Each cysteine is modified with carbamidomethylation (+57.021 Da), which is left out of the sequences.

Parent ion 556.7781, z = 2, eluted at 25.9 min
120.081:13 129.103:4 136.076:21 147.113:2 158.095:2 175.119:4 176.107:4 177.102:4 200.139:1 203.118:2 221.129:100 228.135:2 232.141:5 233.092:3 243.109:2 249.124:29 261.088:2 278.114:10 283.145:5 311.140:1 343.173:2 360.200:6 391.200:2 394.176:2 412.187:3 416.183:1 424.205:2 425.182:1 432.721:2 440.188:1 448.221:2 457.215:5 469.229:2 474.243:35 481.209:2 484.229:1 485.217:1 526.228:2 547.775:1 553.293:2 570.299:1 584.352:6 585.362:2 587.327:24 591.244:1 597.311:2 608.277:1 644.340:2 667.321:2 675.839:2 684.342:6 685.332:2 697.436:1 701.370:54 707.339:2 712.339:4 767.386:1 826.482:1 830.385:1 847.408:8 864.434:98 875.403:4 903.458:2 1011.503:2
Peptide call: TFYNINQGR
Confidence: 99%
PTMs: none
Precursor error: +0.5 ppm
Backbone bonds with an ion: 8 of 8
Organism: Homo sapiens
Observed mass: 1111.542 Da
Order not shown by the fragments: none
Assigned peaks: y1+ at 175.119 | y2+ at 232.141 | y3+ at 360.200 | y4+ at 474.243 | y5+ at 587.327 | y6+ at 701.370 | y7+ at 864.434 | y7++ at 432.721 | y8+ at 1011.503 | b2+ at 249.124 | b3+ at 412.187 | b4+ at 526.228 | y1-NH3+ at 158.095 | y3-NH3+ at 343.173 | y4-NH3+ at 457.215 | y5-NH3+ at 570.299 | y6-NH3+ at 684.342 | y7-NH3+ at 847.408 | y7-NH3++ at 424.205 | b3-H2O+ at 394.176 | a2+ at 221.129 | prec-H2O++ at 547.775 | NI-CO internal at 200.139 | NI internal at 228.135 | NQ internal at 243.109 | YN internal at 278.114 | FY-CO internal at 283.145 | FY internal at 311.140 | YNI internal at 391.200 | FYN internal at 425.182 | F immonium at 120.081 | Y immonium at 136.076

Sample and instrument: The sample under study is from Homo sapiens. Tandem mass spectra were obtained by HCD.